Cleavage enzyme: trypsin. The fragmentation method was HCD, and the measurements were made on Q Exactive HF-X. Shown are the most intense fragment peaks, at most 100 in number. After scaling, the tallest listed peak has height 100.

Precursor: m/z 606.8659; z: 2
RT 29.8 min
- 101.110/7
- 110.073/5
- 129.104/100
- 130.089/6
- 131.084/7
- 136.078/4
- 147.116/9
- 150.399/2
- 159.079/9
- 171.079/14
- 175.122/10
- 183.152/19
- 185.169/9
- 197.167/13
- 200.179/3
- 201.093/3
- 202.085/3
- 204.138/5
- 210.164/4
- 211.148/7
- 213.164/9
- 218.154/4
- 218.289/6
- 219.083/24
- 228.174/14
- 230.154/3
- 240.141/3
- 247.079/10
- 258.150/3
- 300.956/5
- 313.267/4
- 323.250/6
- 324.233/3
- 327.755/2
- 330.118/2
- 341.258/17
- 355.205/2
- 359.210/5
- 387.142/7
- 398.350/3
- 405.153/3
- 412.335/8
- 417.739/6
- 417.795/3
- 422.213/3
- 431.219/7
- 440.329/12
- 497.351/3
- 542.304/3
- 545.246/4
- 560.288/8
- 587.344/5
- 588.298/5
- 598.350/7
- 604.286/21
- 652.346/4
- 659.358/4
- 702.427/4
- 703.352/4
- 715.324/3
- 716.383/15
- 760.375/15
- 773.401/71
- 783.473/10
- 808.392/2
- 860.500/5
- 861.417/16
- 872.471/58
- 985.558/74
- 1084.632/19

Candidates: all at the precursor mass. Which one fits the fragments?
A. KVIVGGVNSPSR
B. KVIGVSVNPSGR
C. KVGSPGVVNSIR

Answer: A
Matched b and y ions by option: 13 for A, 8 for B and 4 for C.

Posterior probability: 0.99
Peak labels:
101.110  a1
175.122  y1
185.169  int. VI-28
200.179  a2
202.085  int. NS
210.164  b2-18
211.148  b2-17
213.164  int. VI
228.174  b2
313.267  a3
323.250  b3-18
324.233  b3-17
341.258  b3
359.210  y3
412.335  a4
440.329  b4
497.351  b5
560.288  y5
598.350  precursor-17^2
659.358  y6
716.383  y7
773.401  y8
872.471  y9
985.558  y10
1084.632  y11